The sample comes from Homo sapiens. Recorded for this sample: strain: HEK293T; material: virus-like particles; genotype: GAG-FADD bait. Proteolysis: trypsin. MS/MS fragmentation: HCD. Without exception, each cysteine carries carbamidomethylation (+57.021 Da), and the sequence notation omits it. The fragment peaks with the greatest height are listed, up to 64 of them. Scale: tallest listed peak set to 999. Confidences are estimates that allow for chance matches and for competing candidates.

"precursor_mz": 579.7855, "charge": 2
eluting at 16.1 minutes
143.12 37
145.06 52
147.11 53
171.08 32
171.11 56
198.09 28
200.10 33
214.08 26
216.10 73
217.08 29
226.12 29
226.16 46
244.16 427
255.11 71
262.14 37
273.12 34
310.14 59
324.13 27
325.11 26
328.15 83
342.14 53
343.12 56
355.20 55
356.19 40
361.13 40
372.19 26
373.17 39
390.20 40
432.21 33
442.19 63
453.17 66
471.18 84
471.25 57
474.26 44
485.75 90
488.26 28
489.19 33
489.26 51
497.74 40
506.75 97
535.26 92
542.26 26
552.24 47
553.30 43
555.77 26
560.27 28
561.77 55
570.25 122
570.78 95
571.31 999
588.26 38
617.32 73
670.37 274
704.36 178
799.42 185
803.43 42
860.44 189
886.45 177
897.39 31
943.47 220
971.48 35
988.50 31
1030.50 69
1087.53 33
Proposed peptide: AGSGSQ[Deamidated]VPTEPK (very high)
Chemical formula: C48H79N13O20 | Theoretical neutral mass: 1157.5564 Da | Matched intensity: 68% | Order taken from the database: T9-E10
Fragment annotation:
145.06,int(GS)
147.11,y1
198.09,b3-H2O
216.10,b3
217.08,int(SQ[Deamidated])
226.16,y2-H2O
244.16,y2
255.11,b4-H2O
273.12,b4
310.14,int(PTE-H2O)
328.15,int(PTE)
342.14,b5-H2O
355.20,y3-H2O
361.13,int(SGSQ[Deamidated])
471.18,b6-H2O
474.26,y4
489.19,b6
506.75,y10-H2O²⁺
535.26,y11-H2O²⁺
570.25,b7-H2O
570.78,precursor-H2O²⁺
571.31,y5
588.26,b7
670.37,y6
799.42,y7
886.45,y8
897.39,b10-H2O
943.47,y9
1030.50,y10
1087.53,y11